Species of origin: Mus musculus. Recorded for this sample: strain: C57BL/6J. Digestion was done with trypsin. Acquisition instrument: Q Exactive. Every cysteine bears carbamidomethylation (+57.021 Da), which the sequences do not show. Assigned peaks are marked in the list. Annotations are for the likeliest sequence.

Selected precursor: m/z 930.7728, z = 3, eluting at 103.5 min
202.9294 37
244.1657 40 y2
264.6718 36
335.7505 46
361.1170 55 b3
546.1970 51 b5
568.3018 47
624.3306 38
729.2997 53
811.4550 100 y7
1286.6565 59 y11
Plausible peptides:
1. CAEANPPACYGTVLAEFQPLVEEPK (confidence 0.60)